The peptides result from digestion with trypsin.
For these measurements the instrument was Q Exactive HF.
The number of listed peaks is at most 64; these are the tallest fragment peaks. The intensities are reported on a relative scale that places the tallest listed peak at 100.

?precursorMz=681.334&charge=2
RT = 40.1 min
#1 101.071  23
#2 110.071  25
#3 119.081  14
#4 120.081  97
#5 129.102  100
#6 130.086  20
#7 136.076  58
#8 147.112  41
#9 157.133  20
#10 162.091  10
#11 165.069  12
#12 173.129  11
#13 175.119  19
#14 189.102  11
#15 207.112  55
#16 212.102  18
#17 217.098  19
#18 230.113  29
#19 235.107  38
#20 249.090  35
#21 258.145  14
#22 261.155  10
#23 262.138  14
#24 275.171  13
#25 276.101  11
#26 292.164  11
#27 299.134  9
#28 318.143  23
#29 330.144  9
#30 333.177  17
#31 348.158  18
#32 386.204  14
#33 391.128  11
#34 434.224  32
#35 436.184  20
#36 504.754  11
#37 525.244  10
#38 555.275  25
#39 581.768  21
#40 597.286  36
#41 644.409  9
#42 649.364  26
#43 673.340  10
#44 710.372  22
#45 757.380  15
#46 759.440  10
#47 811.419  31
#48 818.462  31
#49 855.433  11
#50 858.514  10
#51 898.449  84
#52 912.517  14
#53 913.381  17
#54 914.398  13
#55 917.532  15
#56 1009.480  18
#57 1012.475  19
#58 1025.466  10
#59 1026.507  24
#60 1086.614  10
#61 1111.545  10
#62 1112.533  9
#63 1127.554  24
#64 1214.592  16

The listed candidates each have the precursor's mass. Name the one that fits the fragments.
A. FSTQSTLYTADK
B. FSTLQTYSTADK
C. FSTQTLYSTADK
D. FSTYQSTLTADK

A - FSTQSTLYTADK. The matched b and y ions number 12 for A, 8 for B, 9 for C and 8 for D.

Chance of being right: 0.99
Fragment annotation:
147.112  y1+
262.138  y2+
333.177  y3+
434.224  y4+
597.286  y5+
710.372  y6+
811.419  y7+
898.449  y8+
1026.507  y9+
1127.554  y10+
1214.592  y11+
235.107  b2+
129.102  y1-H2O+
130.086  y1-NH3+
1009.480  y9-NH3+
504.754  y9-H2O++
555.275  y10-H2O++
217.098  b2-H2O+
318.143  b3-H2O+
207.112  a2+
212.102  internal TQ-H2O
230.113  internal TQ
101.071  immonium Q
120.081  immonium F
136.076  immonium Y
Further peaks fit a co-eluting peptide: M(+15.99)QDLVDKLQQK/2 at m/z 681.36, with y2+ 275.171, b2+ 276.101, b3+ 391.128, y5+ 644.409, y6+ 759.440, y9+ 1086.614